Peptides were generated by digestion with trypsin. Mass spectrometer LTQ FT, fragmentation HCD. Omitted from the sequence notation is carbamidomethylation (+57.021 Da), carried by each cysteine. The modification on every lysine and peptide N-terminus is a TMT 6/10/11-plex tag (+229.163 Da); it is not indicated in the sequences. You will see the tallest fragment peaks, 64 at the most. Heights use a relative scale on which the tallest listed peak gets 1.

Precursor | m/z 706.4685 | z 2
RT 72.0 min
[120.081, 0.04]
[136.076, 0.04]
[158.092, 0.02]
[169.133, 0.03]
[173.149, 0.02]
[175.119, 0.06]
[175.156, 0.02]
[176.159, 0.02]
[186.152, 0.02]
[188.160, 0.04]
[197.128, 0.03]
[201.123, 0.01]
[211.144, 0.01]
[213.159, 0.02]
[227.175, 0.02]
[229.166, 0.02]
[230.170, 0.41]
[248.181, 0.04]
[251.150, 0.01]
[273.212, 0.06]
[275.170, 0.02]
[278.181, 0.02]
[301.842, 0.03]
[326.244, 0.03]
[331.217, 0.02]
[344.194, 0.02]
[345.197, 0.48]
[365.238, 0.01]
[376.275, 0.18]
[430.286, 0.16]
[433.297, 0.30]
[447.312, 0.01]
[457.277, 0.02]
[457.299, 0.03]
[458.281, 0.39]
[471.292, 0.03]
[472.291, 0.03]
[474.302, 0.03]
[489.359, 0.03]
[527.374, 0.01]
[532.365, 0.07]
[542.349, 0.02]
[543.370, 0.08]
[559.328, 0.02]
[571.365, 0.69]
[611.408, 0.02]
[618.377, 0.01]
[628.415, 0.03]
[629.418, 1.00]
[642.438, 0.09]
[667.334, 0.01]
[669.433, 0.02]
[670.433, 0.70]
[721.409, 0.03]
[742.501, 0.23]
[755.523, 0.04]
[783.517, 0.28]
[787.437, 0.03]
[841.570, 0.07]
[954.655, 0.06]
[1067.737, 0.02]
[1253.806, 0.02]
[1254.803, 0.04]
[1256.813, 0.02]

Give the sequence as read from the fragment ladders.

Precursor at m/z 706.4685 and 2+, hence neutral mass 1410.922 Da.

y series, reading in from the C-terminus, initial value water plus a proton (19.018):
y1 376.275: +357.257 = K(+229.16)
y2 433.297: +57.022 = G
y3 532.365: +99.068 = V
y4 629.418: +97.053 = P
y5 742.501: +113.083 = L/I
y6 841.570: +99.069 = V
y7 954.655: +113.085 = L/I
y8 1067.737: +113.082 = L/I
From the last y ion to the whole peptide (MH+): 344.19 = D with the terminal +229.16

The b ladder begins at 1.007 (a proton) and is read from the N-terminus:
b1 345.197: +344.190 = D with the terminal +229.16
b2 458.281: +113.084 = L/I
b3 571.365: +113.084 = L/I
b4 670.433: +99.068 = V
b5 783.517: +113.084 = L/I

Peptide match DILVIPVGK; calc. mass 1410.922 Da. These steps cannot tell L from I.

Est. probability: 0.99
Matched peaks: [(169.133, "internal-PV-CO"), (197.128, "internal-PV"), (211.144, "internal-IP"), (213.159, "internal-LV"), (227.175, "internal-IL"), (230.170, "tag ion"), (326.244, "internal-ILV"), (345.197, "b1"), (376.275, "y1"), (430.286, "a2"), (433.297, "y2"), (458.281, "b2"), (532.365, "y3"), (543.370, "a3"), (571.365, "b3"), (611.408, "y4-H2O"), (629.418, "y4"), (642.438, "a4"), (670.433, "b4"), (742.501, "y5"), (755.523, "a5"), (783.517, "b5"), (841.570, "y6"), (954.655, "y7"), (1067.737, "y8")]